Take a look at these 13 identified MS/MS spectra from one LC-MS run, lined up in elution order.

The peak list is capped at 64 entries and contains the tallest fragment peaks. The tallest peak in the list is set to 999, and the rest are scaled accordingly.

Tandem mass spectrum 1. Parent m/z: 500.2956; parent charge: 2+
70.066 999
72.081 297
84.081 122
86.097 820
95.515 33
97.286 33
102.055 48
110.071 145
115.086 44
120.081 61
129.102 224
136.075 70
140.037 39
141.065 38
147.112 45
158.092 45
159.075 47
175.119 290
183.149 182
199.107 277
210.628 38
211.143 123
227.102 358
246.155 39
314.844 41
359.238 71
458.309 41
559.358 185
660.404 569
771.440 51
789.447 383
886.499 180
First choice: LPETTVIAR
Confidence: 0.99
Bond coverage: 8 of 8
Precursor neutral mass: 998.577 Da
Identified fragments: y1 175.12 | y2 246.16 | y3 359.24 | y4 458.31 | y5 559.36 | y6 660.40 | y7 789.45 | y8 886.50 | b2 211.14 | y1-NH3 158.09 | y7-H2O 771.44 | a2 183.15 | int. PE-CO 199.11 | int. PE 227.10 | imm(P) 70.07 | imm(V) 72.08 | imm(L/I) 86.10 | imm(E) 102.06

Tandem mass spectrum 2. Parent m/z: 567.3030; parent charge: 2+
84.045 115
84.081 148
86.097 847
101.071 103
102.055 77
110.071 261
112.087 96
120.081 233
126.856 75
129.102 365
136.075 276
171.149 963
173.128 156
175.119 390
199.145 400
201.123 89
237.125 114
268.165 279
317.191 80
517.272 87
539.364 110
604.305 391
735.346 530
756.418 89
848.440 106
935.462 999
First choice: VVSLMSAEAAR
Confidence: 0.99
Bond coverage: 7 of 10
Precursor neutral mass: 1132.591 Da
Identified fragments: y1 175.12 | y3 317.19 | y5 517.27 | y6 604.31 | y7 735.35 | y8 848.44 | y9 935.46 | b2 199.15 | b3-H2O 268.17 | a2 171.15 | int. SL-CO 173.13 | int. SL 201.12 | imm(E-H2O) 84.05 | imm(L/I) 86.10 | imm(E) 102.06 | imm(R-NH3) 112.09

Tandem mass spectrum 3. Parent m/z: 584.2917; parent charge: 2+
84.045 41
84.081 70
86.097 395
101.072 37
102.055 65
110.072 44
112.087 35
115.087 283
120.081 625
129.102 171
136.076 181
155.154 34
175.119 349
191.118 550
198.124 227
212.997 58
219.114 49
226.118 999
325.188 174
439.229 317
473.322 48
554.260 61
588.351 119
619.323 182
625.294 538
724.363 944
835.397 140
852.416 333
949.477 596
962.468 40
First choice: AFPQVADTYR
Confidence: 0.99
Bond coverage: 7 of 9
Precursor neutral mass: 1166.569 Da
Identified fragments: y1 175.12 | y3 439.23 | y4 554.26 | y5 625.29 | y6 724.36 | y7 852.42 | y8 949.48 | b2 219.11 | y7-NH3 835.40 | a2 191.12 | int. PQ-CO 198.12 | int. PQ 226.12 | int. PQV 325.19 | imm(Q-NH3) 84.05 | imm(Q) 101.07 | imm(R-NH3) 112.09 | imm(F) 120.08 | imm(Y) 136.08

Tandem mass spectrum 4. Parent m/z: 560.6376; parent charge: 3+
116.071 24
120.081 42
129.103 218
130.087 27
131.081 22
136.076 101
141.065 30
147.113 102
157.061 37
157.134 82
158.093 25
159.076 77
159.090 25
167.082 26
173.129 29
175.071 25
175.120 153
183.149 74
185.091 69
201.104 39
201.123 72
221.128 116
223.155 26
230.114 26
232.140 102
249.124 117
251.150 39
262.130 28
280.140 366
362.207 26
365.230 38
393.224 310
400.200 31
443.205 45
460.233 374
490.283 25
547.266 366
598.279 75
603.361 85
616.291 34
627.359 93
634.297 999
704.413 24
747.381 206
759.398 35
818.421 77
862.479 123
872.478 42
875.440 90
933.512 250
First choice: AAHLPITTGAISSPMGR
Confidence: 0.99
Bond coverage: 12 of 16
Precursor neutral mass: 1678.891 Da
Identified fragments: y1 175.12 | y2 232.14 | y4 460.23 | y5 547.27 | y6 634.30 | y7 747.38 | y8 818.42 | y9 875.44 | b3 280.14 | b4 393.22 | b6 603.36 | b7 704.41 | b9 862.48 | b10 933.51 | y1-NH3 158.09 | y4-NH3 443.21 | y6-H2O 616.29 | b3-H2O 262.13 | a4 365.23 | int. TG-CO 131.08 | int. TG-H2O 141.07 | int. SS-H2O 157.06 | int. TG 159.08 | int. SP-H2O 167.08 | int. IS-CO 173.13 | int. SS 175.07 | int. SP 185.09 | int. IS 201.12 | int. HL-CO 223.16 | int. TGA 230.11 | int. HL 251.15

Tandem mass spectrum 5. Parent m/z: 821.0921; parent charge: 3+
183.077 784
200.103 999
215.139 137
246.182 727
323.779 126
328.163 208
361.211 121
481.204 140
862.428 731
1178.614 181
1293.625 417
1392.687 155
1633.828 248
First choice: AQQTANTILQVDSTKPQFEDVK
Confidence: 0.90
Bond coverage: 9 of 21
Precursor neutral mass: 2460.254 Da
Identified fragments: y2 246.18 | y3 361.21 | y7 862.43 | y10 1178.61 | y11 1293.63 | y12 1392.69 | y14 1633.83 | b2 200.10 | b3 328.16 | b2-NH3 183.08 | int. TI 215.14

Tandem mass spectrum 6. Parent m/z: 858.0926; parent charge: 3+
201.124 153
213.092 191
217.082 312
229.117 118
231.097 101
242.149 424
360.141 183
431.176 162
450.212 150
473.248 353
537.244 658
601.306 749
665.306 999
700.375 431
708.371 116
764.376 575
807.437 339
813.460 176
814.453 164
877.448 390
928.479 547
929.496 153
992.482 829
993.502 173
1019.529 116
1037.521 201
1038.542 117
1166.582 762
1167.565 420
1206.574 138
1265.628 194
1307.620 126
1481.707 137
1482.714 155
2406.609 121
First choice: IQVEHTVTEEVTDVDLVQSQM[Oxidation]R
Confidence: 0.99
Bond coverage: 14 of 21
Precursor neutral mass: 2571.256 Da
Identified fragments: y3 450.21 | y4 537.24 | y5 665.31 | y6 764.38 | y7 877.45 | y8 992.48 | y10 1206.57 | y11 1307.62 | b2 242.15 | b6 708.37 | b7 807.44 | b9 1037.52 | b10 1166.58 | b11 1265.63 | b13 1481.71 | y4-CH4SO 473.25 | y5-CH4SO 601.31 | y6-CH4SO 700.38 | y7-CH4SO 813.46 | y8-CH4SO 928.48 | b9-H2O 1019.53 | int. TV 201.12 | int. TD 217.08 | int. VE 229.12 | int. TE 231.10 | int. TEE 360.14 | int. TDVD 431.18 | b13 M+1 1482.71

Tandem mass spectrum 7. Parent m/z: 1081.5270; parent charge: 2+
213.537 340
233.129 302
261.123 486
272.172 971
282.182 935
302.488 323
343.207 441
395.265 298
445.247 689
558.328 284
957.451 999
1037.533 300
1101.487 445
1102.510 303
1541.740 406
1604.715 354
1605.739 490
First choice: YPLALGQGNFGSPGNM[Oxidation]GAAAPR
Confidence: 0.90
Bond coverage: 6 of 21
Precursor neutral mass: 2161.039 Da
Identified fragments: y2 272.17 | y3 343.21 | y10 957.45 | y17 1604.72 | b2 261.12 | b4 445.25 | b5 558.33 | a2 233.13 | int. PLA 282.18 | int. PLAL 395.27

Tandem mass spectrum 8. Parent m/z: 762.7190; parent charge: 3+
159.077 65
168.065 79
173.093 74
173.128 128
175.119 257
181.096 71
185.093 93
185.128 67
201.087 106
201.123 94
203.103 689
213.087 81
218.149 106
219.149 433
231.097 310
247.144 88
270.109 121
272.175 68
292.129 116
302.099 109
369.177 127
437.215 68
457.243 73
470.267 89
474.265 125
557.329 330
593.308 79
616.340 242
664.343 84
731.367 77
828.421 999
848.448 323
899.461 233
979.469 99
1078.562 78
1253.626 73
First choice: GLHEGVAIAFTYQAPDAAPTTR
Confidence: 0.90
Bond coverage: 9 of 21
Precursor neutral mass: 2285.135 Da
Identified fragments: y1 175.12 | y4 474.27 | y6 616.34 | y7 731.37 | y8 828.42 | y9 899.46 | b4 437.22 | b6 593.31 | b7 664.34 | y4-NH3 457.24 | b11-H2O 1078.56 | int. PD-CO 185.09 | int. AI 185.13 | int. TT 203.10 | int. PD 213.09 | int. YQ 292.13

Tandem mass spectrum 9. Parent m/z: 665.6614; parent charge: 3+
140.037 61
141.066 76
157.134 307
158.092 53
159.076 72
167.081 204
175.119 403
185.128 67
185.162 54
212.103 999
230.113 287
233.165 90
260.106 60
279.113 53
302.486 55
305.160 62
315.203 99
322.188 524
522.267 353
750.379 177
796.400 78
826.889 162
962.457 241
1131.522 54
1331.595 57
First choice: ASAIFMQAGRPDLDAEFR
Confidence: 0.90
Bond coverage: 8 of 17
Precursor neutral mass: 1993.962 Da
Identified fragments: y1 175.12 | y2 322.19 | y4 522.27 | y6 750.38 | y8 962.46 | y14 2+ 826.89 | b2 159.08 | b3 230.11 | y1-NH3 158.09 | y2-NH3 305.16 | b2-H2O 141.07 | b3-H2O 212.10 | int. AI-CO 157.13 | int. AI 185.13 | int. MQ 260.11 | int. FM 279.11

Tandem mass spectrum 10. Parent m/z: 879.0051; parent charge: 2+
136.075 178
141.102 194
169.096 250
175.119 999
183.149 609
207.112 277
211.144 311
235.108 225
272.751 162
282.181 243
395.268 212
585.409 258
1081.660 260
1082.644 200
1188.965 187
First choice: APLIYDDLRDLALLR
Confidence: 0.90
Bond coverage: 5 of 14
Precursor neutral mass: 1755.996 Da
Identified fragments: y1 175.12 | y5 585.41 | b2 169.10 | b3 282.18 | b4 395.27 | a2 141.10 | int. PL-CO 183.15 | int. PL 211.14 | imm(Y) 136.08

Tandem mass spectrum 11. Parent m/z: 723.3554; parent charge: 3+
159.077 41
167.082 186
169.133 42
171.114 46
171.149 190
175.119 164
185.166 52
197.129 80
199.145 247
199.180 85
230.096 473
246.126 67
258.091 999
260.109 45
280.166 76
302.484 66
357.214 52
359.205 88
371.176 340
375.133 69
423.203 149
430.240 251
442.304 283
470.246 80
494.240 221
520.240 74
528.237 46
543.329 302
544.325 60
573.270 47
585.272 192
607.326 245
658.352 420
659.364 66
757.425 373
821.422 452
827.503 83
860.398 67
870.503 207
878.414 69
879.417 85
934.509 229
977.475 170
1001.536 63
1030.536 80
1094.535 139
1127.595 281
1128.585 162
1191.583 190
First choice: VVMQDFTGVPC[Carbamidomethyl]IVDLATM[Oxidation]R
Confidence: 0.99
Bond coverage: 11 of 18
Precursor neutral mass: 2167.044 Da
Identified fragments: y1 175.12 | y3 423.20 | y4 494.24 | y5 607.33 | y7 821.42 | y8 934.51 | y9 1094.54 | y10 1191.58 | b2 199.15 | b5 573.27 | b8 878.41 | b9 977.48 | y3-CH4SO 359.21 | y4-CH4SO 430.24 | y5-CH4SO 543.33 | y6-CH4SO 658.35 | y7-CH4SO 757.43 | y8-CH4SO 870.50 | y9-CH4SO 1030.54 | y10-CH4SO 1127.60 | b8-H2O 860.40 | a2 171.15 | int. PC[Carbamidomethyl]I 371.18 | int. MQD 375.13 | int. VPC[Carbamidomethyl]I 470.25 | int. PC[Carbamidomethyl]IVD 585.27

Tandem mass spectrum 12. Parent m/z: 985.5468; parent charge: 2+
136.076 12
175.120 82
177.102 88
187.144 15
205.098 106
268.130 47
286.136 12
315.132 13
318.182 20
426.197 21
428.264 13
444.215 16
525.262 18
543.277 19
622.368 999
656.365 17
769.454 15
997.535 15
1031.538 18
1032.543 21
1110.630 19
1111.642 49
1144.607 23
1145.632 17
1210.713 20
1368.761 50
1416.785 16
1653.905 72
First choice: GFLPSTGTVLLFDPPPGVR
Confidence: 0.90
Bond coverage: 7 of 18
Precursor neutral mass: 1969.079 Da
Identified fragments: y1 175.12 | y4 428.26 | y6 622.37 | y9 997.54 | y10 1110.63 | b2 205.10 | b3 318.18 | a2 177.10 | int. PSTGTV 543.28

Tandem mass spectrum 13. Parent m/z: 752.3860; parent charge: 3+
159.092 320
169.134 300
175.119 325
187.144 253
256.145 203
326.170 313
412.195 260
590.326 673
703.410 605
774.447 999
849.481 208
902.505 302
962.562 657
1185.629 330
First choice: FGSDAPVAPLDPWQAISAAVSR
Confidence: 0.90
Bond coverage: 6 of 21
Precursor neutral mass: 2254.136 Da
Identified fragments: y1 175.12 | y6 590.33 | y7 703.41 | y8 774.45 | y9 902.51 | y11 1185.63 | int. PLD 326.17 | int. PWQ 412.20 | imm(W) 159.09

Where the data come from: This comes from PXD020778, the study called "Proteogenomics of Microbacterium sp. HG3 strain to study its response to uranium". The sample material stems from Microbacterium sp. Sample details: strain: HG3. Proteins were cut into peptides with trypsin. Instrument | Q Exactive HF.